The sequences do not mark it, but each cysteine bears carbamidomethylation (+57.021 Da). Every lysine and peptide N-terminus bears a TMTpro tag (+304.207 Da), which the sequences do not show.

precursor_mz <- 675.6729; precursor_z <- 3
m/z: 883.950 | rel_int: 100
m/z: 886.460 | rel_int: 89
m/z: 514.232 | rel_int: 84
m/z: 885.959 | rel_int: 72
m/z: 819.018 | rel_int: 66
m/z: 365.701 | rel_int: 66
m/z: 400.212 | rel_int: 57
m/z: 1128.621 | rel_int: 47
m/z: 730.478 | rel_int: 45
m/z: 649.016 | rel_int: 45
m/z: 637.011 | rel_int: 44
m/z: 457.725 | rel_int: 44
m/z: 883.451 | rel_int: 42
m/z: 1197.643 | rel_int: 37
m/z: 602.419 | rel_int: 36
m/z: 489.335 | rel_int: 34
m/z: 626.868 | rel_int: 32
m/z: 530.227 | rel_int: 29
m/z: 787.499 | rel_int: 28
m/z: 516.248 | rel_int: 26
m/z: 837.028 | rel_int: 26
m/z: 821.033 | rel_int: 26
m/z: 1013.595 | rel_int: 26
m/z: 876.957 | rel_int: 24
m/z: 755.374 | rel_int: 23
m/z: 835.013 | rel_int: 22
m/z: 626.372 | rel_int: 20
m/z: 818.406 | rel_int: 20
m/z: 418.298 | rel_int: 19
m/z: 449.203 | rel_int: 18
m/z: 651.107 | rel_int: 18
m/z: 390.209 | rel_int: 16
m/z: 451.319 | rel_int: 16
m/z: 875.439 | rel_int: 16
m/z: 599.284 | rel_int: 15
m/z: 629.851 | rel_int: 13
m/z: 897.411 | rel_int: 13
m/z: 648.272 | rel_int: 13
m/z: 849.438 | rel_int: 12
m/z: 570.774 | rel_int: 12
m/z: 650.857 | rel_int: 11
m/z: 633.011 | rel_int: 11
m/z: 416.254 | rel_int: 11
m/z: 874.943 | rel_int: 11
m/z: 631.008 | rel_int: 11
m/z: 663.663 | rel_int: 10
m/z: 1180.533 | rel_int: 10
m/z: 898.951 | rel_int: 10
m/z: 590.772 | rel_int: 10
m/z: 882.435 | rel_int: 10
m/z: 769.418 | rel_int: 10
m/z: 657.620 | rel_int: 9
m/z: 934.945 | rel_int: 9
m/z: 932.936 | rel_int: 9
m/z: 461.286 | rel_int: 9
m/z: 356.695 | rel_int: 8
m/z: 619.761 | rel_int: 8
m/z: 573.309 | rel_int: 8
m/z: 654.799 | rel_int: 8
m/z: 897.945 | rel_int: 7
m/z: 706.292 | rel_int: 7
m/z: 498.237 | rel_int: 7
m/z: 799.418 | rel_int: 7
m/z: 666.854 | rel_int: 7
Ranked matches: {"LAIQGPEDS[Phospho]PSRQSR": "fairly confident, 90%", "LAIQGPEDSPS[Phospho]RQSR": "doubtful, 10%"}
These differ only in where the modification sits.
Modifications: phosphorylation on S9
Error: -2.2 ppm
Share of listed intensity explained: 39%
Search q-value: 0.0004
From protein: Myeloid leukemia factor 2 (Mlf2, Q99KX1)
Order not fixed by the main ion series: P6-E7, P10-R12, S14-R15
Fragment ions for the leading candidate: 365.701 is y6(2+), 400.212 is y7-H3PO4(2+), 1128.621 is b8, 730.478 is b4, 457.725 is y8-H3PO4(2+), 1197.643 is b9-H3PO4, 602.419 is b3, 489.335 is b2, 787.499 is b5, 1013.595 is b7, 876.957 is b14-H3PO4(2+), 755.374 is y14-H3PO4(2+), 818.406 is b12(2+), 418.298 is b1, 449.203 is y7(2+), 390.209 is y3, 599.284 is y11-H3PO4(2+), 648.272 is y11(2+), 570.774 is y10-H3PO4(2+), 882.435 is b13(2+), 769.418 is b12-H3PO4(2+), 356.695 is y6-H2O(2+), 619.761 is y10(2+), 799.418 is y7-H3PO4

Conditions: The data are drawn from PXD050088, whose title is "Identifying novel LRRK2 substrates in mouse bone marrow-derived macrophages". The sample analysed here came from Mus musculus. Sample conditions: material: bone marrow-derived macrophages. The peptides result from digestion with trypsin. Spectra were acquired by CID fragmentation; the instrument was Orbitrap Eclipse.